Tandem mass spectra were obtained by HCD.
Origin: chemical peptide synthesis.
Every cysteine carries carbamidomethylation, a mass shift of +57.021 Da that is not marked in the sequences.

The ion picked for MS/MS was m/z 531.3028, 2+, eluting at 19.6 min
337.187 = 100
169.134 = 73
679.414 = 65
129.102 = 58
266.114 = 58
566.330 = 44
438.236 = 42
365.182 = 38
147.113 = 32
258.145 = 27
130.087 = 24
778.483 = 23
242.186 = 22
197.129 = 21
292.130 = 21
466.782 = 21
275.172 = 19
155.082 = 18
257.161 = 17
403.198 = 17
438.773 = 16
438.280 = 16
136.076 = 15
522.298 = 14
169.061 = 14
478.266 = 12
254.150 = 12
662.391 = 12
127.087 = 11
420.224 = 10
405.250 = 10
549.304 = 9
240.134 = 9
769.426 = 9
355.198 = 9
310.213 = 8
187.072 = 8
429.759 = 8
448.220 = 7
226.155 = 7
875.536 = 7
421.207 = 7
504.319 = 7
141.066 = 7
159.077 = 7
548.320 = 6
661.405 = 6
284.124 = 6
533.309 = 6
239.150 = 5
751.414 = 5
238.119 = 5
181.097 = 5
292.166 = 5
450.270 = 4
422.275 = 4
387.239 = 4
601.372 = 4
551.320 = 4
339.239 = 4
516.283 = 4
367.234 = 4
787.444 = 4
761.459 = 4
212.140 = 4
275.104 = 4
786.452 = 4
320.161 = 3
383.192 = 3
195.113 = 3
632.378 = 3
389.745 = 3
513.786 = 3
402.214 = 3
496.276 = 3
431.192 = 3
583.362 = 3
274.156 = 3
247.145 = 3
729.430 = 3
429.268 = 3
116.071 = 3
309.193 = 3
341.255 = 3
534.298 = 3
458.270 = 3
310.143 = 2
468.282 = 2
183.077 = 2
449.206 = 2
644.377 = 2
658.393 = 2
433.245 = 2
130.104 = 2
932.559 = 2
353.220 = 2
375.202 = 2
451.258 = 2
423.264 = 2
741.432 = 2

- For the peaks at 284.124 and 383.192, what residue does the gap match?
  Spacing 99.068 -> valine (V), residue mass 99.068.

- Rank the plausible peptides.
  EGPVLKYQK
Match confidence: 0.99
Other contenders: n/a

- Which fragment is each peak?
  169.134  internal PV-CO
679.414  y5
129.102  y1-H2O
266.114  b3-H2O
566.330  y4
438.236  y3
365.182  b4-H2O
147.113  y1
258.145  y2-NH3
130.087  y1-NH3
778.483  y6
242.186  internal LK
197.129  internal PV
292.130  internal YQ
466.782  y8^2
275.172  y2
155.082  internal GP
257.161  y2-H2O
136.076  Imm-Y
522.298  parent-H2O^2
169.061  b2-H2O
478.266  b5-H2O
254.150  internal GPV
662.391  y5-NH3
127.087  internal GP-CO
420.224  y3-H2O
405.250  internal LKY
549.304  y4-NH3
769.426  b7-H2O
355.198  a4
310.213  internal PVL
187.072  b2
429.759  y7-NH3^2
875.536  y7
421.207  y3-NH3
504.319  internal VLKY
159.077  a2
548.320  y4-H2O
284.124  b3
533.309  internal LKYQ
292.166  internal KY
601.372  internal PVLKY
367.234  internal GPVL
761.459  y6-NH3
383.192  b4
389.745  y6^2
496.276  b5
729.430  internal PVLKYQ
341.255  internal VLK
458.270  y8-NH3^2
468.282  a5
932.559  y8